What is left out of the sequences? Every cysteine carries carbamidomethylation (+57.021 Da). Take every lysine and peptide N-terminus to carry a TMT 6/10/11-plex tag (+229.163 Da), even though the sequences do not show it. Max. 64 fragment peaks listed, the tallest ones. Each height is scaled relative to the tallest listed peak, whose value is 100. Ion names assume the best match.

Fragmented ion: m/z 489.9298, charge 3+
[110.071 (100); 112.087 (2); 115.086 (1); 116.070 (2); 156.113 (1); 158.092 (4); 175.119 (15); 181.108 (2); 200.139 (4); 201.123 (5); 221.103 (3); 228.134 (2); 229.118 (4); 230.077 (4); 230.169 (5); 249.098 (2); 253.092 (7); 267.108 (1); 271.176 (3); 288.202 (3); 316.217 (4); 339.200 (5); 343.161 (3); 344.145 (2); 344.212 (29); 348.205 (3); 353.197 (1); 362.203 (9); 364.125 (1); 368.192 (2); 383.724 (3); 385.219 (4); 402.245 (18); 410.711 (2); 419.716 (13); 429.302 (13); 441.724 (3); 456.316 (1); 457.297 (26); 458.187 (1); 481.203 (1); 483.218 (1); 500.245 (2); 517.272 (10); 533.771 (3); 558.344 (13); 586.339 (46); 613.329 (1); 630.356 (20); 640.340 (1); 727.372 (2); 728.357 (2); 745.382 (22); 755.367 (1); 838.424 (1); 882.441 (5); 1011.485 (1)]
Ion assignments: 110.071 (immonium H); 586.339 (b3); 344.212 (b1); 457.297 (b2); 745.382 (y6); 630.356 (y5); 402.245 (y3); 175.119 (y1); 419.716 (b5(2+)); 429.302 (a2); 558.344 (a3); 517.272 (y4); 362.203 (b4(2+)); 253.092 (int HD); 201.123 (int DL-CO); 230.169 (tag ion); 882.441 (y7); 229.118 (int DL); 316.217 (a1); 158.092 (y1-NH3); 230.077 (int DN); 200.139 (int NL-CO); 385.219 (y3-NH3); 533.771 (b7(2+)); 288.202 (y2); 271.176 (y2-NH3); 343.161 (int LDN); 441.724 (y7(2+)); 112.087 (immonium R-NH3); 344.145 (int DLD); 228.134 (int NL); 500.245 (y4-NH3); 249.098 (int EH-H2O); 410.711 (b5-H2O(2+)); 728.357 (y6-NH3); 727.372 (y6-H2O); 458.187 (int DLDN); 267.108 (int EH); 1011.485 (y8); 613.329 (y5-NH3); 353.197 (b4-H2O(2+)); 481.203 (int HDLD); 838.424 (b5)
Possible identities:
  NLEHDLDNLR (0.99)
Chemical formula: C59[13C]4H103N18[15N]O21
Theoretical neutral mass: 1466.7680 Da
Intensity explained: 94%
Bonds covered: 9 of 9
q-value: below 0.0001
Residues whose order the peaks leave open: none

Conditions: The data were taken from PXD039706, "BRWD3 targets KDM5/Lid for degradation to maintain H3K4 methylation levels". Sample: Drosophila melanogaster. Sample details: material: embryos; time: 18-24 h after egg laying; extract: anti-HA immunoprecipitation; mixed conditions: BRWD3-HA IP and Oregon-R control IP, 3 replicates each. Digest: trypsin. How were the spectra acquired? On Orbitrap Fusion, using HCD.